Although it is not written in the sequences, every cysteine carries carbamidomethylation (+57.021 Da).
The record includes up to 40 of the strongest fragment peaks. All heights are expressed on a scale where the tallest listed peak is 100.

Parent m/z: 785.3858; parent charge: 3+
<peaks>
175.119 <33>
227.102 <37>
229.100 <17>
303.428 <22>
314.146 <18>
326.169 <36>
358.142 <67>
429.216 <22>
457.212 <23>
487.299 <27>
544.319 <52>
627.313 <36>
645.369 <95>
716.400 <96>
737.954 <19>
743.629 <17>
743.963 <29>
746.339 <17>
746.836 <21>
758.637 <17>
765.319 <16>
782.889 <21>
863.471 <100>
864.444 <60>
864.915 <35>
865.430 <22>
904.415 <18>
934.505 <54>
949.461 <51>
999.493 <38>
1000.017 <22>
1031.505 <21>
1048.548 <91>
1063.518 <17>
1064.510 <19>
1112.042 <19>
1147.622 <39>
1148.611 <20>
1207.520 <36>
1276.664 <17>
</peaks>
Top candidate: MPEVGIYNSSEVNAFATGPSKR, 99%
Mods: none
Theoretical neutral mass: 2353.1372 Da
Mass error: -0.7 ppm
Intensity explained: 71%
Bonds covered: 17 of 21
Species: Bacillus atrophaeus
Order not shown by the fragments: G5-I6, P19-K21
Peak labels: 175.119 = y1 | 487.299 = y4 | 544.319 = y5 | 645.369 = y6 | 716.400 = y7 | 863.471 = y8 | 934.505 = y9 | 1048.548 = y10 | 1147.622 = y11 | 1276.664 = y12 | 782.889 = y15 2+ | 949.461 = y18 2+ | 1063.518 = y20 2+ | 1112.042 = y21 2+ | 229.100 = b2 | 358.142 = b3 | 457.212 = b4 | 627.313 = b6 | 904.415 = b8 | 1207.520 = b11 | 429.216 = a4 | 227.102 = internal PE | 326.169 = internal PEV

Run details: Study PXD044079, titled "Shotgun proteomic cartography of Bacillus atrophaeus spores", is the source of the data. Sample origin: Bacillus atrophaeus ATCC 9372. Sample details: strain: ATCC 9372; material: spores; extract: SDS-PAGE single band, trypsin digest. The enzyme used for digestion was trypsin. MS used: Q Exactive HF.